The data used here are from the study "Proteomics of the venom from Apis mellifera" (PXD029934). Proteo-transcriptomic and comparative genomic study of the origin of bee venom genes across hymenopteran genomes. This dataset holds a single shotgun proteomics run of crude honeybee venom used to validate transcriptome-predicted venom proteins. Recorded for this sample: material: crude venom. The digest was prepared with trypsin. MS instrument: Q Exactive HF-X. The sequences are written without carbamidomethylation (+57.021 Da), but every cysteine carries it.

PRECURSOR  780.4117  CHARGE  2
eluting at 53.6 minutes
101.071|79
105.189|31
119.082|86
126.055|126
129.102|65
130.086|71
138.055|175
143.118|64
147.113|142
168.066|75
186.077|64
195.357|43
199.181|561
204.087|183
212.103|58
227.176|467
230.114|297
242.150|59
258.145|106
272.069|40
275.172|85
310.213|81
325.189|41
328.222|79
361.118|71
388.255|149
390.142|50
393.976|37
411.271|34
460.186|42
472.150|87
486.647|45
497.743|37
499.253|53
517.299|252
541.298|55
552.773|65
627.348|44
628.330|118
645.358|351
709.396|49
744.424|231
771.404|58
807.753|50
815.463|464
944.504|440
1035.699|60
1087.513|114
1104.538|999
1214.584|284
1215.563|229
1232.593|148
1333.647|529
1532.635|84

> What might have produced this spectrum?
ILTQCEAVQELQK 99%

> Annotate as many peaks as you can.
147.113 y1 +K, 275.172 y2 +Q, 388.255 y3 +L, 517.299 y4 +E, 645.358 y5 +Q, 744.424 y6 +V, 815.463 y7 +A, 944.504 y8 +E, 1104.538 y9 +C, 552.773 y9++, 1232.593 y10 +Q, 1333.647 y11 +T, 227.176 b2 +IL, 328.222 b3 +T, 129.102 y1-H2O, 130.086 y1-NH3, 258.145 y2-NH3, 627.348 y5-H2O, 628.330 y5-NH3, 1087.513 y9-NH3, 1214.584 y10-H2O, 1215.563 y10-NH3, 310.213 b3-H2O, 199.181 a2, 771.404 p-H2O++, 212.103 internal TQ-H2O, 230.114 internal TQ, 242.150 internal LQ, 361.118 internal CEA, 390.142 internal TQC, 460.186 internal CEAV, 499.253 internal QELQ, 101.071 imm(Q)

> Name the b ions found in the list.
b2 and b3.

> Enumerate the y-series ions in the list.
y1, y2, y3, y4, y5, y6, y7, y8, y9, y10 and y11.

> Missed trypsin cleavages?
No missed cleavages.